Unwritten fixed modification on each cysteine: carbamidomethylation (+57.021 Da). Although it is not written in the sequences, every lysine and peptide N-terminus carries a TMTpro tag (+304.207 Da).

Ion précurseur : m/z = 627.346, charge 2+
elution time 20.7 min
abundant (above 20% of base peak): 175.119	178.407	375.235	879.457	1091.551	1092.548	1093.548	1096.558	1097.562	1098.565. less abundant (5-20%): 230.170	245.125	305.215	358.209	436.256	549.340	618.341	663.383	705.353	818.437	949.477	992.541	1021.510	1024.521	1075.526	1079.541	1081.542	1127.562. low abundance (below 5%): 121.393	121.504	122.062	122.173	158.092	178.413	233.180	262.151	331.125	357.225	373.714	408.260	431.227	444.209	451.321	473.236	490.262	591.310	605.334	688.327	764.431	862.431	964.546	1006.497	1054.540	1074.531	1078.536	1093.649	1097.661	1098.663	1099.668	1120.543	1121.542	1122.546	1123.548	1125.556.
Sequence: MINTDLSR (0.99)
Elemental formula: C46[13C]7H93N13[15N]2O17S
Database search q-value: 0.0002
What each peak is: y1-NH3 at 158.092; y1 at 175.119; y2-NH3 at 245.125; y2 at 262.151; whole tag at 305.215; NTD internal at 331.125; y3-H2O at 357.225; y3-NH3 at 358.209; y3 at 375.235; a1 at 408.260; b1 at 436.256; INTD internal at 444.209; y4-NH3 at 473.236; y4 at 490.262; b2 at 549.340; y5 at 591.310; precursor-H2O(2+) at 618.341; b3 at 663.383; y6-NH3 at 688.327; y6 at 705.353; b4 at 764.431; y7 at 818.437; b5-NH3 at 862.431; b5 at 879.457; a6 at 964.546; b6 at 992.541

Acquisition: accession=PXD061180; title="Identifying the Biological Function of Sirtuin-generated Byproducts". Origin (species): Homo sapiens. Enzymatic digestion was performed using trypsin. Recorded with HCD fragmentation (instrument: Orbitrap Fusion Lumos).